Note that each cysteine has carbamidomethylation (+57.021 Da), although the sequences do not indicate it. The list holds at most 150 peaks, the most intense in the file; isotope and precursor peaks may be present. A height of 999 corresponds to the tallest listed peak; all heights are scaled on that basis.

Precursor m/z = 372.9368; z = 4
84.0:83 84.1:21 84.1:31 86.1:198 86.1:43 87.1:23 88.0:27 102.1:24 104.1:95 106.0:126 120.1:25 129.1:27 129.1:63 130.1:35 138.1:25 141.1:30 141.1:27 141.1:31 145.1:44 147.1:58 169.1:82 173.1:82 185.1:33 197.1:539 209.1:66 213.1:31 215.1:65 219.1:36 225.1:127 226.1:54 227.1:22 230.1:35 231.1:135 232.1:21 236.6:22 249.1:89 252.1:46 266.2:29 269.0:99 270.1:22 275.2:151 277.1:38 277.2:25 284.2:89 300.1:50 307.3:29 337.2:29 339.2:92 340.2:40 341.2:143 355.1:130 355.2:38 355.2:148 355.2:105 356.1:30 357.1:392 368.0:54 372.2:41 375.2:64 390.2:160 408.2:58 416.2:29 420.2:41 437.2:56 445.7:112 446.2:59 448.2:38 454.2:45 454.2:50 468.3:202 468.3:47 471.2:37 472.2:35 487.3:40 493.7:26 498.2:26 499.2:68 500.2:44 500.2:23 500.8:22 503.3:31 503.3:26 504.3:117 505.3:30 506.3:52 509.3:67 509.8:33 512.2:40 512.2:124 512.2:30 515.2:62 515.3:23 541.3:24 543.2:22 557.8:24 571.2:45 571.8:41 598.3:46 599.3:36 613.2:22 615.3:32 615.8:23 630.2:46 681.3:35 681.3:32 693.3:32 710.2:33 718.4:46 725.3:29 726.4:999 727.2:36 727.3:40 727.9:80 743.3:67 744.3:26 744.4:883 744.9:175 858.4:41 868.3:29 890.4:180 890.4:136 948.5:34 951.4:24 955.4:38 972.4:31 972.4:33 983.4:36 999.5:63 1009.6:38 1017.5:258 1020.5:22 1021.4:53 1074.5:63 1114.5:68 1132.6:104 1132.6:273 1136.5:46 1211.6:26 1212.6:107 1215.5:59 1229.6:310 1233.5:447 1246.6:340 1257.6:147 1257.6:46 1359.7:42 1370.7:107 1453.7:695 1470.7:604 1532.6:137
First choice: ELNDERDNIDKK - 90%
Monoisotopic mass: 1487.7216 Da
Ion assignments: y1 at 147.1, y2 at 275.2, y3 at 390.2, y4 at 503.3, y8 at 1017.5, y8++ at 509.3, y9 at 1132.6, y10 at 1246.6, y11 at 1359.7, b3 at 357.1, b8++ at 493.7, y10-NH3 at 1229.6, b2-H2O at 225.1, b3-H2O at 339.2, a1 at 102.1, a2 at 215.1, immonium L/I at 86.1

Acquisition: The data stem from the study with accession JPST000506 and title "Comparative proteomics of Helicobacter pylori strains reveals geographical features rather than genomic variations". Recorded for this sample: organism: Helicobacter pylori. The enzyme used for digestion was trypsin. Fragment tolerance: 0.5 m/z.